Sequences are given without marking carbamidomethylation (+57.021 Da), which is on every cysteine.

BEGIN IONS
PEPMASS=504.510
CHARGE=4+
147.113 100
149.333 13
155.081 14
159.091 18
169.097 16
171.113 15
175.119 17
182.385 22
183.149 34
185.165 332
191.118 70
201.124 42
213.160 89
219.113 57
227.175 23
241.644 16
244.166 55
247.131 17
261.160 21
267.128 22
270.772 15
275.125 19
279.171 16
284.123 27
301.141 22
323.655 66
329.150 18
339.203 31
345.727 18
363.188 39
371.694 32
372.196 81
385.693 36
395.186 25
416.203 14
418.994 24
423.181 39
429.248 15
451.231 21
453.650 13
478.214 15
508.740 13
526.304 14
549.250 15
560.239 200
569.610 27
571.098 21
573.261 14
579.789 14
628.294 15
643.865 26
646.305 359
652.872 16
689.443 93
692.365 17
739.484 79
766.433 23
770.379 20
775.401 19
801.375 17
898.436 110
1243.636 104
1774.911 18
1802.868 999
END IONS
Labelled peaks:
mz,ion
147.113,y1
155.081,internal PG
169.097,internal PA
185.165,a2
213.160,b2
247.131,internal HH-CO
275.125,internal HH
284.123,internal PAD
323.655,y6++
339.203,internal PIQ
363.188,y3
423.181,internal PGMH
478.214,y4
508.740,y9-NH3++
549.250,y5
560.239,internal PGMHH
628.294,y6-H2O
646.305,y6
1243.636,y11
1802.868,y16
Potential peptides:
  VLPGMHHPIQMKPADSEK	0.90
Molecular formula: C88H143N25O25S2 | Theoretical neutral mass: 2014.0128 Da | Explained intensity: 66% | Backbone bonds with an ion: 7 of 17 | Organism: Mus musculus | Observed mass: 2014.011 Da

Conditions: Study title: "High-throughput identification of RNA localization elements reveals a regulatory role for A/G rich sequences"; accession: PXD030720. Source organism: Mus musculus. The proteins had been digested by trypsin. Spectrometer: Q Exactive HF. The peak lists were processed by MaxQuant, which moves fragments of known charge to their 1+ m/z.